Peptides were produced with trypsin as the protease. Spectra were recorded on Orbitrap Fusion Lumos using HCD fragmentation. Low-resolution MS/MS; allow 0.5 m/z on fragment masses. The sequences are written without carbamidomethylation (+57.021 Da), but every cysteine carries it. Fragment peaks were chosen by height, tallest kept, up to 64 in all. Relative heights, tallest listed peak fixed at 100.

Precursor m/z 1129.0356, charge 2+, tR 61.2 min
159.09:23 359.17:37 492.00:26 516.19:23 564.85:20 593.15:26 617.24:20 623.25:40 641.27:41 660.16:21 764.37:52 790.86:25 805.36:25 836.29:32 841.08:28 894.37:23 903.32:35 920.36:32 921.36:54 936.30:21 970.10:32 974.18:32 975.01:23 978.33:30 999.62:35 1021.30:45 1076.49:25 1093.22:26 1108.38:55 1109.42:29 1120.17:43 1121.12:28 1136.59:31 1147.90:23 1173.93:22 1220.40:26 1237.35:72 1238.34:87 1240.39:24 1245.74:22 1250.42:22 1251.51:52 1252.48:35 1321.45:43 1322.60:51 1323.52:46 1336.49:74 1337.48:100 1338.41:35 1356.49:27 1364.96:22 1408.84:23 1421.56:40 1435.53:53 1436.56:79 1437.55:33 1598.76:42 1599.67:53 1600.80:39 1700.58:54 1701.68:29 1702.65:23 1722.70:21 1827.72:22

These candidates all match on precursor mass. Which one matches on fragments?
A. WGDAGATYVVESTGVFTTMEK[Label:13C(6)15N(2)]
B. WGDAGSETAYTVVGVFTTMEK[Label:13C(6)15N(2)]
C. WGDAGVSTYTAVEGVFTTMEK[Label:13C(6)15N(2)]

Final answer: A, WGDAGATYVVESTGVFTTMEK[Label:13C(6)15N(2)]. Matched b and y ions stand at 14 for A, 8 for B and 9 for C.

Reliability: secure
Explained peaks: b3+ = 359.17, y4+ = 516.19, y5+ = 617.24, b7-H2O+ = 641.27, y6+ = 764.37, y14-H2O++ = 790.86, b9-H2O+ = 903.32, y8+ = 920.36, b9+ = 921.36, y9+ = 1021.30, y10+ = 1108.38, y10+ 13C = 1109.42, precursor-H2O++ = 1120.17, y11-NH3+ = 1220.40, y11+ = 1237.35, y12+ = 1336.49, b13+ = 1337.48, b13+ 13C = 1338.41, y13+ = 1435.53, y14+ = 1598.76, y17+ = 1827.72